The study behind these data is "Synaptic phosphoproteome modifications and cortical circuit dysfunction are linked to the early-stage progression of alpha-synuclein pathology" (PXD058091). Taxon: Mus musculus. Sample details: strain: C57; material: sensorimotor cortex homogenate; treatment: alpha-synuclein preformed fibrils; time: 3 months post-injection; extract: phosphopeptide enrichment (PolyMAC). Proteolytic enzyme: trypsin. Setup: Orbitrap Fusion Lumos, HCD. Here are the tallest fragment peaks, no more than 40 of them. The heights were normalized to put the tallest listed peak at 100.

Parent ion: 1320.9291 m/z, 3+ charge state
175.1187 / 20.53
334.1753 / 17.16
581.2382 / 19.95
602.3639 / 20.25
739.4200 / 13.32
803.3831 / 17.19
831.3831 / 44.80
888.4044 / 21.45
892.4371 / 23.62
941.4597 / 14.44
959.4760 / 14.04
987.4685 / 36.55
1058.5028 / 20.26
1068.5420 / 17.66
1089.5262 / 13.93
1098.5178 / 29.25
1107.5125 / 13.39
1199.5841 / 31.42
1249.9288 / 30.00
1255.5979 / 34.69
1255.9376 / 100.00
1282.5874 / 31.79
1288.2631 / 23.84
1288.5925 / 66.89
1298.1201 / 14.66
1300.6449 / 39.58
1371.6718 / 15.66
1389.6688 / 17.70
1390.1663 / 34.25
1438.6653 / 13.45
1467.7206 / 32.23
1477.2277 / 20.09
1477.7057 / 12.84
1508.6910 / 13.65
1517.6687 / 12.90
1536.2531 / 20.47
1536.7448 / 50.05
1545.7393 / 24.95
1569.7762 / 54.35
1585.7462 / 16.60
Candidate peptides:
1. GIYSC[+57.0215]IHGVAIEERQS[+79.9663]VMNS[+79.9663]PTATMNNTHSNILR (0.90)
Modified residues: carbamidomethylation on C5, phosphorylation on S16 and phosphorylation on S20
Molecular formula: C158H260N50O59P2S3
Theoretical neutral mass: 3959.7519 Da
Mass error: +3.4 ppm
Intensity explained: 49%
Bonds covered: 14 of 33
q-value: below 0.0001
Protein: Glutamate receptor ionotropic, NMDA 2B (Grin2b, Q01097)
Protein positions: 867-900
Organism: Mus musculus
Neutral mass: 3959.765 Da
Order not fixed by the main ion series: G1-Y3, S4-C5, I6-H7, I11-E12, E13-S20, P21-T22, A23-T24, N26-T28, S30-L33
Fragment ions:
m/z 175.1187: y(1)
m/z 334.1753: b(3)
m/z 581.2382: b(5)
m/z 602.3639: y(5)
m/z 739.4200: y(6)
m/z 803.3831: a(7)
m/z 831.3831: b(7)
m/z 888.4044: b(8)
m/z 941.4597: b(17)-H3PO4(2+)
m/z 959.4760: a(9)
m/z 987.4685: b(9)
m/z 1058.5028: b(10)
m/z 1068.5420: y(9)
m/z 1199.5841: y(10)
m/z 1288.2631: prec-H3PO4(3+)
m/z 1288.5925: prec-H3PO4(3+) M+1
m/z 1300.6449: b(12)
m/z 1371.6718: y(12)
m/z 1438.6653: y(25)-H3PO4(2+)
m/z 1569.7762: y(14)